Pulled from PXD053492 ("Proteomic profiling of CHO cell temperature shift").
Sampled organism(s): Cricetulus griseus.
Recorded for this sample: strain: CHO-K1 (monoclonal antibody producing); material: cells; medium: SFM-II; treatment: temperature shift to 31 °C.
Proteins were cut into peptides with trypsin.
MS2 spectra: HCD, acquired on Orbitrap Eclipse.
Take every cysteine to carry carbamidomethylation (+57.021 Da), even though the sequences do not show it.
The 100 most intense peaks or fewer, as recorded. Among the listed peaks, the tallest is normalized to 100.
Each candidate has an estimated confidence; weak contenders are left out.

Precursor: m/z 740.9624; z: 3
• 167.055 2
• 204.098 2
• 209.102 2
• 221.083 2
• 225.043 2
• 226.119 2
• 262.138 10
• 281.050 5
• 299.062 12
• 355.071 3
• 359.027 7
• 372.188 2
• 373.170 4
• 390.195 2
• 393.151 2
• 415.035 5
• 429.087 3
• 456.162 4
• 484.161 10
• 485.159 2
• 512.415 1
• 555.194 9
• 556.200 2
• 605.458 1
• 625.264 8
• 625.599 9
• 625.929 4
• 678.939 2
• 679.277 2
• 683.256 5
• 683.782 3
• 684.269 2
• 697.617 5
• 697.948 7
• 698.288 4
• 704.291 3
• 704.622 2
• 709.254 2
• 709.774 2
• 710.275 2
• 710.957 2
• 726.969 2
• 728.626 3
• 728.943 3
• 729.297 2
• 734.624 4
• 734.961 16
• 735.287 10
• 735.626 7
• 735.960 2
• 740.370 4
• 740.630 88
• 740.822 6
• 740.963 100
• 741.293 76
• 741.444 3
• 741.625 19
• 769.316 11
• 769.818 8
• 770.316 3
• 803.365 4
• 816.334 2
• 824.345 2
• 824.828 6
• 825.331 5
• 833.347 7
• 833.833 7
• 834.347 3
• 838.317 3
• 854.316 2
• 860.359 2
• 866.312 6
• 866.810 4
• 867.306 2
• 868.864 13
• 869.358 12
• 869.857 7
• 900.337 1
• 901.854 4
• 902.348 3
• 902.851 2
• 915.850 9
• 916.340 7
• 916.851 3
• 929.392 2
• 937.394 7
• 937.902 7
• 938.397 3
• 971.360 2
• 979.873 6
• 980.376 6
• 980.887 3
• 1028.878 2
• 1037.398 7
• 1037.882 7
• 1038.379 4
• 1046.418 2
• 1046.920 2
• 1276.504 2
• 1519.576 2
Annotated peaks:
262.138 y2 +DK
390.195 y3 +Q
803.365 y7
683.782 y11 2+
769.316 y13 2+ +GN
833.347 y14 2+ +Q
868.864 y15 2+ +A
937.394 y16 2+ +H
625.264 y16 3+
697.617 y18 3+ +GC
916.340 b16 2+
1037.882 b18 2+ +QD
372.188 y3-H2O
373.170 y3-NH3
824.345 y14-H2O 2+
824.828 y14-NH3 2+
1037.398 y18-NH3 2+
971.360 b17-H2O 2+
1028.878 b18-H2O 2+
734.961 parent-H2O 3+
740.963 parent 3+
209.102 int. HA
625.599 y16 3+ isotope
625.929 y16 3+ 2nd isotope
697.948 y18 3+ isotope
698.288 y18 3+ 2nd isotope
741.293 parent 3+ isotope
741.625 parent 3+ 2nd isotope
769.818 y13 2+ isotope
770.316 y13 2+ 2nd isotope
825.331 y14-NH3 2+ isotope
869.358 y15 2+ isotope
869.857 y15 2+ 2nd isotope
937.902 y16 2+ isotope
938.397 y16 2+ 2nd isotope
1038.379 b18 2+ isotope
Ranked matches: {"[Carbamyl]-SGCHAQGNCCSRPCGVQDK": "60%"}
Measured neutral mass: 2219.865 Da